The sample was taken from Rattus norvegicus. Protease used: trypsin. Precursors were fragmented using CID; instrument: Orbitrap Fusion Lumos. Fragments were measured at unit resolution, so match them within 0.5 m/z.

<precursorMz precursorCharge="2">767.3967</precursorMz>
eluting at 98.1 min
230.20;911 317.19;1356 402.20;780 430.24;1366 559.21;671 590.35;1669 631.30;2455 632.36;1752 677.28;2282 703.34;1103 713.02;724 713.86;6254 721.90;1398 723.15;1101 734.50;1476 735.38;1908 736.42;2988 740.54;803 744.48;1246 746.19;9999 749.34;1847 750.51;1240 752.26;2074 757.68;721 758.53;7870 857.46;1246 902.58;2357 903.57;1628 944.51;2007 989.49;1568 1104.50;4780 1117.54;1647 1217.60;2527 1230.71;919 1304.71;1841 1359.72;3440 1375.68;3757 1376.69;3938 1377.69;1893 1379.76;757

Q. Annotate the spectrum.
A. 857.46 y7; 944.51 y8; 1104.50 y9; 1217.60 y10; 317.19 b1; 430.24 b2; 590.35 b3; 677.28 b4; 989.49 b7; 1117.54 b8; 1230.71 b9; 1359.72 b10; 402.20 a2; 736.42 a5; 758.53 p-H2O^2

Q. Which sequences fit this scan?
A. [+229.1629]-SIC[+57.0215]SSPQQLER (confidence 99%)

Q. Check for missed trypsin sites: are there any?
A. None present.

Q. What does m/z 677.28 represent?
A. The peak at m/z 677.28 is b4: the first 4 residues (SICS), charge 1+.

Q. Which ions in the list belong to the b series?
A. b1, b2, b3, b4, b7, b8, b9 and b10.